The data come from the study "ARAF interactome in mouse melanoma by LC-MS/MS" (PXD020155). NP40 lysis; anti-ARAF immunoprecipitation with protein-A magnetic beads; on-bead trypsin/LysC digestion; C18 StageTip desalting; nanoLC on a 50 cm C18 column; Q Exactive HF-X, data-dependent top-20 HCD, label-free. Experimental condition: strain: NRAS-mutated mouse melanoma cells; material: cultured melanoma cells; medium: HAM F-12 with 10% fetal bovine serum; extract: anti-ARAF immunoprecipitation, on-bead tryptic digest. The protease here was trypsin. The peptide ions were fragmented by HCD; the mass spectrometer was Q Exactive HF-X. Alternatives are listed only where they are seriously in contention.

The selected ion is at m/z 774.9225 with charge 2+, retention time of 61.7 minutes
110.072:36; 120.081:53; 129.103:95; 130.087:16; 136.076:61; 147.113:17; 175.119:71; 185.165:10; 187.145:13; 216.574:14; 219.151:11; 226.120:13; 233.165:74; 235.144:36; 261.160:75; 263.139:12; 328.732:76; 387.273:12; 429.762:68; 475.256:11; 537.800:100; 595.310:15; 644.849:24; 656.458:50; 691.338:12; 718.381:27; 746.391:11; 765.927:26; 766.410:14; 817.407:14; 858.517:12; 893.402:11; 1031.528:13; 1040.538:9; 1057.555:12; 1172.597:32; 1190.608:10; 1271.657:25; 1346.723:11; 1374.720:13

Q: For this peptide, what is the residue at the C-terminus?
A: R, that is, arginine.

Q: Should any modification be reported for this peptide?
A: None.

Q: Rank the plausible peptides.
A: IFVDTDSDIRLVR [0.99]

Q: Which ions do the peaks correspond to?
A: F immonium = 120.081 | y1 = 175.119 | a2 = 233.165 | b2 = 261.160 | y3 = 387.273 | y7^2+ = 429.762 | b4 = 475.256 | y9^2+ = 537.800 | y10^2+ = 595.310 | y11^2+ = 644.849 | y5 = 656.458 | y12^2+ = 718.381 | parent-17^2+ = 766.410 | y7 = 858.517 | y10-17 = 1172.597 | y11-17 = 1271.657 | b12 = 1374.720

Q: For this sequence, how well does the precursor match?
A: The calculated m/z comes out at 774.9227, for an error of -0.2 ppm.